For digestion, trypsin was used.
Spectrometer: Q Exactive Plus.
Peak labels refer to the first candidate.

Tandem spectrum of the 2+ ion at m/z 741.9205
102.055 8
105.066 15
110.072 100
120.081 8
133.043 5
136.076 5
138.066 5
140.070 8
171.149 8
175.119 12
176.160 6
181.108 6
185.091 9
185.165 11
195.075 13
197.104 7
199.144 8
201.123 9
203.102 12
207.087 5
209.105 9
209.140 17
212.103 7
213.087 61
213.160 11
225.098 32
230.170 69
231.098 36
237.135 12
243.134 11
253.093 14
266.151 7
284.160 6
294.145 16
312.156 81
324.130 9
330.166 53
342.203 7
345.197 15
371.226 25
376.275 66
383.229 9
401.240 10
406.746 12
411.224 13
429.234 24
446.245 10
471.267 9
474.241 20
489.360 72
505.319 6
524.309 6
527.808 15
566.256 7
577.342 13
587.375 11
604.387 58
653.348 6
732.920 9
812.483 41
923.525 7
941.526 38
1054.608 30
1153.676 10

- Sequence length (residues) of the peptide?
  Residue count: 11.

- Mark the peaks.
  110.07 = immonium H, 312.16 = b3-H2O, 489.36 = y2, 230.17 = cleaved tag, 376.28 = y1, 213.09 = b2-H2O, 604.39 = y3, 330.17 = b3, 812.48 = y5, 941.53 = y6, 231.10 = b2, 225.10 = int. HD-CO, 1054.61 = y7, 429.23 = b4, 527.81 = y7++, 253.09 = int. HD, 577.34 = y8++, 411.22 = b4-H2O, 406.75 = y5++, 203.10 = a2, 185.17 = int. VL-CO, 213.16 = int. VL, 243.13 = int. LE, 1153.68 = y8, 401.24 = a4, 324.13 = int. AHD, 201.12 = int. TV, 471.27 = y6++, 209.11 = int. AH, 732.92 = parent-H2O++, 171.15 = int. VV-CO, 102.06 = a1, 199.14 = int. VV, 342.20 = int. VLE, 524.31 = b5-H2O, 653.35 = b6-H2O, 181.11 = int. AH-CO

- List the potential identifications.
  1. ETVVLEAHDLK(+229.16), 99%

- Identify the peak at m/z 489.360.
  m/z 489.360 is identified as y2, representing the last 2 residues (LK), charge 1+.

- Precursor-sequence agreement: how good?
  -1.9 ppm, based on a calculated m/z of 741.9219.

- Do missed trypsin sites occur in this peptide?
  Missed sites: 0.